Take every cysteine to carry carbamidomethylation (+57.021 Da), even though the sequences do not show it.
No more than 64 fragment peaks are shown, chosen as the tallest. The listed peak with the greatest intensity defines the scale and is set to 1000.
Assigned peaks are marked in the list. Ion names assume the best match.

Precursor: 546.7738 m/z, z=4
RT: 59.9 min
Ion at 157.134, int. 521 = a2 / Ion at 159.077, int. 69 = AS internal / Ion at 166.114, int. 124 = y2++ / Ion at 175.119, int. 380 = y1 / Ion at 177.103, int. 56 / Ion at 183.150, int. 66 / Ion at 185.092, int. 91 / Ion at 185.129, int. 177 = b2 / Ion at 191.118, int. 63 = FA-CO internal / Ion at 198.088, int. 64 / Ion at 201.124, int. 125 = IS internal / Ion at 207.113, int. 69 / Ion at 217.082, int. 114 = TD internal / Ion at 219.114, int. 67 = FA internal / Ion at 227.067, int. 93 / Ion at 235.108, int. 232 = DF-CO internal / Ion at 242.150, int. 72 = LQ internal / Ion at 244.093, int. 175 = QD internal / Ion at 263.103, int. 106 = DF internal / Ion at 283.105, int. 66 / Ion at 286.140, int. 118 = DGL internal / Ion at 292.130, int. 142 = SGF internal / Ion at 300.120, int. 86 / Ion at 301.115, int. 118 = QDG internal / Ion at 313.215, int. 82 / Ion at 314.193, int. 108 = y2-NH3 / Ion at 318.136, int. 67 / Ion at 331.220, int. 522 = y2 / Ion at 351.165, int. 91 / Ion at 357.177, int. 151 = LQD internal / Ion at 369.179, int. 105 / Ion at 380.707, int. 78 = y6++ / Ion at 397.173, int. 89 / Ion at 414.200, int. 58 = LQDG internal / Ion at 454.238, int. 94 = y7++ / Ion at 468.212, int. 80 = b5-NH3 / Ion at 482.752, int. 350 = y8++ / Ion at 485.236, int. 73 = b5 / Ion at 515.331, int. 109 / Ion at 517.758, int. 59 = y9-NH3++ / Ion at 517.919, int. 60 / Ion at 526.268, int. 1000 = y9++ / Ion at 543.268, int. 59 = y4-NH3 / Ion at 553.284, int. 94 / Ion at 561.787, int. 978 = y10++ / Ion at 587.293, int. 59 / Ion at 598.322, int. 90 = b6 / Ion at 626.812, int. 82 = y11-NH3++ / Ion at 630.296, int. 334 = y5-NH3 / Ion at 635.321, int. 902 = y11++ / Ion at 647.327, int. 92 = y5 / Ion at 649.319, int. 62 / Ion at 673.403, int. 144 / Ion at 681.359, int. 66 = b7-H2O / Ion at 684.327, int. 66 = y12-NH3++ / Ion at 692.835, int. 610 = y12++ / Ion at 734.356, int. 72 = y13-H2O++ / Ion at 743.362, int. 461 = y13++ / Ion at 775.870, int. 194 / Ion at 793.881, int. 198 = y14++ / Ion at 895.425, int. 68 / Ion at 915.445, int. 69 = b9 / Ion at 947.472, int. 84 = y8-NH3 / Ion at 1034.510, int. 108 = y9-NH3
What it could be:
1) ALQDGLTTDFASGFISNDRR [99%]
Mods: none; Theoretical neutral mass: 2183.0607 Da; Precursor mass error: +2.5 ppm; Backbone bonds with an ion: 14 of 19; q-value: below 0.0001

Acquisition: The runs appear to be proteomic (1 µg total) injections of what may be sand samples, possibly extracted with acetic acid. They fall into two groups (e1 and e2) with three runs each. Peptides were produced with trypsin as the protease. Peptide fragmentation: HCD.